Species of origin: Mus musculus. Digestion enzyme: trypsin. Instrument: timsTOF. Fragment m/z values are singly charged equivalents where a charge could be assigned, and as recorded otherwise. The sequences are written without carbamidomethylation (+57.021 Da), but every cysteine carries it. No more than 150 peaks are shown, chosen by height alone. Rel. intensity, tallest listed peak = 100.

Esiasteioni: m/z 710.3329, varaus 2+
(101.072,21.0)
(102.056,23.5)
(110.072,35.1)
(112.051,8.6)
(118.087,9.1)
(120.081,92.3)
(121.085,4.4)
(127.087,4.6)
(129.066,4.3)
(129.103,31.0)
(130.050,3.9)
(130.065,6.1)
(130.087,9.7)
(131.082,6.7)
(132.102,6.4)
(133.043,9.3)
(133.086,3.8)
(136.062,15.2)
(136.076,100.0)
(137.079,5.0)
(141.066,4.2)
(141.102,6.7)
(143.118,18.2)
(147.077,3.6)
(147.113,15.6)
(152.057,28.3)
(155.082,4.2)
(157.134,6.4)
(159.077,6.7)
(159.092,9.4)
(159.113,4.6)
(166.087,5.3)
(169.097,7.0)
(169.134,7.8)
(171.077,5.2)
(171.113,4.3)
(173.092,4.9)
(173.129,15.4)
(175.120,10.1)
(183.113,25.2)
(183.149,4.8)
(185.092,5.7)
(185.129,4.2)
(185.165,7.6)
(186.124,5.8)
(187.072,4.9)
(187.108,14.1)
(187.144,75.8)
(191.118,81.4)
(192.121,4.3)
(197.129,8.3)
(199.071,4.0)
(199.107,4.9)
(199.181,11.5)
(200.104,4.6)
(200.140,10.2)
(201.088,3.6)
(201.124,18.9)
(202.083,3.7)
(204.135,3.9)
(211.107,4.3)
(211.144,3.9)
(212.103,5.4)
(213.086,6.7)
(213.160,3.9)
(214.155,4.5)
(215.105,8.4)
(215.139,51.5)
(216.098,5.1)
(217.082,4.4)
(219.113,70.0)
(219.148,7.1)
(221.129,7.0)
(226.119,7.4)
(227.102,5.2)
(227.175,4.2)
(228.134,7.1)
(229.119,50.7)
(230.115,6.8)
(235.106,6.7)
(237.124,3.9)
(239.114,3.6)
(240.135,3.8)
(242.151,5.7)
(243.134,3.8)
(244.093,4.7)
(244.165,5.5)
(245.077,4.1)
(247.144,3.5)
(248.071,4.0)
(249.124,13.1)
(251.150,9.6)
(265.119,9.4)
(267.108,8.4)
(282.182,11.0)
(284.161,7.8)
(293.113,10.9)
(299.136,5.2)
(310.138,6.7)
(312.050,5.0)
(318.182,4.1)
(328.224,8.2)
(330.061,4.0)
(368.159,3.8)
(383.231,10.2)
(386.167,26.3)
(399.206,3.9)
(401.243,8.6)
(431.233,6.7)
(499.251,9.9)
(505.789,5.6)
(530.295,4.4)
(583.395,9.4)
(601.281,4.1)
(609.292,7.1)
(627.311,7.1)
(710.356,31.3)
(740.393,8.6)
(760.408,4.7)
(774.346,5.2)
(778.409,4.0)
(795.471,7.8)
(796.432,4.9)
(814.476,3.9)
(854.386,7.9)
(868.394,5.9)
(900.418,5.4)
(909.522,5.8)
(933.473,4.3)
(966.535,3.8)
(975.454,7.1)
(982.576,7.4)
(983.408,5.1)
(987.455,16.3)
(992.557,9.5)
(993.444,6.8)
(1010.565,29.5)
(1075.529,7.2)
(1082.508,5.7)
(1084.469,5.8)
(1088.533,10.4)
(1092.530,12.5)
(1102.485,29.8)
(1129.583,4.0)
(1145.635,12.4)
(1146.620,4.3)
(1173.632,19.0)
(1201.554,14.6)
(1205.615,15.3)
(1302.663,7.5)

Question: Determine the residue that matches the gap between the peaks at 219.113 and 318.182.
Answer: Difference 99.069, in line with valine (V) (residue mass 99.068).

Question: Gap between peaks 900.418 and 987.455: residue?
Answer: The gap comes to 87.037. The residue that fits is serine (S), residue mass 87.032.

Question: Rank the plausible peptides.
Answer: AFVDSCLQLHET (0.99)

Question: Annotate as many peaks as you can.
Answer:
immonium F 120.081
a2 191.118
b2 219.113
immonium H 110.072
y9 1102.485
y3 386.167
y1-18 102.056
immonium Q 101.072
y8 987.455
y10 1201.554
y4 499.251
immonium C(cam) 133.043
y6 740.393
y5 627.311
y5-18 609.292
y9-18 1084.469
y7 900.418
immonium F+i 121.085
a2+i 192.121
b3 318.182
y10^2 601.281
y3-18 368.159

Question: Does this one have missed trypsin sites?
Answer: None.

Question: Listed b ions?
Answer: b2 and b3.

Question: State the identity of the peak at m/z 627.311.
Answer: m/z 627.311, ion y5, the last 5 residues (QLHET), charge 1+.